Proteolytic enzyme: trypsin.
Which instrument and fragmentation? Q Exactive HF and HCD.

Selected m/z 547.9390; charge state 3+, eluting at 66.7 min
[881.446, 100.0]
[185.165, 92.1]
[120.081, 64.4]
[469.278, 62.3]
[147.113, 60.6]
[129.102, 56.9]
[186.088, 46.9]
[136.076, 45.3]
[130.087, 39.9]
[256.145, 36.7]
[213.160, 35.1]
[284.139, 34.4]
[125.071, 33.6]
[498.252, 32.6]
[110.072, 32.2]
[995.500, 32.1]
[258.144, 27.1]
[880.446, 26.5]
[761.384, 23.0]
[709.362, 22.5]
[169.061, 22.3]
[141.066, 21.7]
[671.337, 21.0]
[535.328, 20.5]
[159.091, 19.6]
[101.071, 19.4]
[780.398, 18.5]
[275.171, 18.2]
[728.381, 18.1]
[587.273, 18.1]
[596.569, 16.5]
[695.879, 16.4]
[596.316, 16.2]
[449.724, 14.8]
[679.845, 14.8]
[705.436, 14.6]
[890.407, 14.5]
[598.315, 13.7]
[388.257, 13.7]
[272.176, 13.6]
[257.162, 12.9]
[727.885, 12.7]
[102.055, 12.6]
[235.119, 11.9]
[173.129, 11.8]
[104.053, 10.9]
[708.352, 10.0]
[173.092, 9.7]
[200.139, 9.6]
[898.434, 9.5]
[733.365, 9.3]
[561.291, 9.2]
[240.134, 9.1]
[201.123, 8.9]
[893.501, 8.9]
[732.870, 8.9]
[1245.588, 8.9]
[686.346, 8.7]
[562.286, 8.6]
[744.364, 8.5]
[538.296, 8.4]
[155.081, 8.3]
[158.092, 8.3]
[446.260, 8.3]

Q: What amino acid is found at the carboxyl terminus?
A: Residue: lysine (K).

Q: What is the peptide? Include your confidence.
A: PWLSYPHYEPPQK
Match probability: 99%
Runners-up: none in contention

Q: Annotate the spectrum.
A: b_7 at 881.446; y_4 at 469.278; y_1 at 147.113; y_1-H2O at 129.102; Imm-Y at 136.076; y_1-NH3 at 130.087; a_2 at 256.145; b_2 at 284.139; y_8^2 at 498.252; Imm-H at 110.072; y_8 at 995.500; y_2-NH3 at 258.144; y_7-H2O at 880.446; y_6 at 761.384; y_11-NH3^2 at 671.337; Imm-W at 159.091; Imm-Q at 101.071; y_2 at 275.171; b_9^2 at 587.273; y_7^2 at 449.724; y_11^2 at 679.845; y_5 at 598.315; y_2-H2O at 257.162; Imm-E at 102.055; internal PH at 235.119; internal LS-CO at 173.129; y_7 at 898.434; internal LS at 201.123; y_10 at 1245.588; b_6 at 744.364

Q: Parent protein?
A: Prenylcysteine oxidase 1 (Pcyox1, Q9CQF9), residues 432 to 444.

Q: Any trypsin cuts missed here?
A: No.

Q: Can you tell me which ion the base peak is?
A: m/z 881.446 is identified as b_7, representing the first 7 residues (PWLSYPH), charge 1+.

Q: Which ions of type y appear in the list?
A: y1, y2, y4, y5, y6, y7, y8, y10 and y11.